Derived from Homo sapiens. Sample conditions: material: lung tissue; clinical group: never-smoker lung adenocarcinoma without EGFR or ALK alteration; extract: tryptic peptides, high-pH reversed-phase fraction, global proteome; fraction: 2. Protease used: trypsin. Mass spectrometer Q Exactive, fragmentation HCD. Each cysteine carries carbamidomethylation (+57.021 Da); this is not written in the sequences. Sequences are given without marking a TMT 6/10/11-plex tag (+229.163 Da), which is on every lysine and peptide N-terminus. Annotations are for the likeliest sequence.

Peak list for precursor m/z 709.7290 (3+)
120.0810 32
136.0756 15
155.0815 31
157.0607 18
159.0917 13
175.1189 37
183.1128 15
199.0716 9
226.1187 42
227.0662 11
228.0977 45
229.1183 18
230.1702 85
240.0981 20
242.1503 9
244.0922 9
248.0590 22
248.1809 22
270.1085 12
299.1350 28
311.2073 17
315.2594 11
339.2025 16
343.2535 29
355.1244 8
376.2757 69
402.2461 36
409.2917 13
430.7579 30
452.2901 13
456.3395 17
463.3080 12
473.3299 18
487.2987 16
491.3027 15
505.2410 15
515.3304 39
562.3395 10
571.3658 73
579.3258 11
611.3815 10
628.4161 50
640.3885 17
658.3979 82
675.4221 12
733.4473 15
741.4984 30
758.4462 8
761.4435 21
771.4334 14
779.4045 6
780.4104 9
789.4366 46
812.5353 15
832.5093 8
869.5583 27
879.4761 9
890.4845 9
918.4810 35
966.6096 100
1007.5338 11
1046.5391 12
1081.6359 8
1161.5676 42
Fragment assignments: 175.1189 [y1 +R], 402.2461 [y4 +GAV], 515.3304 [y5 +L], 628.4161 [y6 +L], 741.4984 [y7 +L], 812.5353 [y8 +A], 869.5583 [y9 +G], 966.6096 [y10 +P], 1081.6359 [y11 +D], 343.2535 [b1 +L], 456.3395 [b2 +L], 571.3658 [b3 +D], 658.3979 [b4 +S], 789.4366 [b5 +M], 918.4810 [b6 +E], 1046.5391 [b7 +Q], 1161.5676 [b8 +D], 611.3815 [y6-NH3], 640.3885 [b4-H2O], 771.4334 [b5-H2O], 315.2594 [a1], 761.4435 [a5], 890.4845 [a6], 155.0815 [PG internal], 226.1187 [PGA internal], 229.1183 [LD internal], 242.1503 [GAL internal], 244.0922 [QD internal], 270.1085 [DPG internal], 339.2025 [PGAL internal], 452.2901 [PGALL internal], 230.1702 [intact tag]
Rank 1: LLDSMEQDPGALLLGAVR
Match confidence: firm, 99%
Monoisotopic mass: 2126.1608 Da | Mass error: +2.0 ppm | Explained intensity: 64% | Bond coverage: 15 of 17 | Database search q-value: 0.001 | From protein: Vacuolar fusion protein MON1 homolog B (MON1B, Q7L1V2) | Protein positions: 232-249 | Measured neutral mass: 2126.165 Da